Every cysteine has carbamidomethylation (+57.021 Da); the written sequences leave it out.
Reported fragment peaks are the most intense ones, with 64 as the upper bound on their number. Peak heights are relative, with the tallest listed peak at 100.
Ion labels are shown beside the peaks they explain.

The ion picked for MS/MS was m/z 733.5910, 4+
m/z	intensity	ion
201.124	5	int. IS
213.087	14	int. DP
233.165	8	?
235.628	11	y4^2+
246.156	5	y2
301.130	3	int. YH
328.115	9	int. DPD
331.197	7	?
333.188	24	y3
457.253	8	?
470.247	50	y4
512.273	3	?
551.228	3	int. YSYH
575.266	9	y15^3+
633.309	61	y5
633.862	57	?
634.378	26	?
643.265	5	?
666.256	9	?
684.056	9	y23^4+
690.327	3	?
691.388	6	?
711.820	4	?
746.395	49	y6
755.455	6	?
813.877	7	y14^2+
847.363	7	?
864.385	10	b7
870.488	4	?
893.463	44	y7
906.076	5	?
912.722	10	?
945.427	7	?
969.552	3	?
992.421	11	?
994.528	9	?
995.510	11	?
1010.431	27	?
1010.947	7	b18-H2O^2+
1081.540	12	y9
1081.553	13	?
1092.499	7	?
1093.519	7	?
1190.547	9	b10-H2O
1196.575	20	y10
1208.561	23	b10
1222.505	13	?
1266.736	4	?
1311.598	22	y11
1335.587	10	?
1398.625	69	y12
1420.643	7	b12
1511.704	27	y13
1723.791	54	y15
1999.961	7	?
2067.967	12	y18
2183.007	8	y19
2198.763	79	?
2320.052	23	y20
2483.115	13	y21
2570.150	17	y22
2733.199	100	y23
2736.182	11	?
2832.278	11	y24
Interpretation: VVYSYHDTKDPDISDDSTFLYHSAR (99%)
Modified residues: none
Formula: C130H187N33O45
Calculated monoisotopic mass: 2930.3359 Da
Bonds covered: 20 of 24
Protein: DOMON domain-containing protein (NEMVEDRAFT_v1g93717, A7RU62)
Precursor neutral mass: 2930.335 Da

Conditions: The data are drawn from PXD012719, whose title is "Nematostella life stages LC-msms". Species of origin: Nematostella vectensis. Enzymatic digestion was performed using trypsin. The instrument used was Q Exactive. Fragment m/z values are singly charged equivalents where a charge could be assigned, and as recorded otherwise.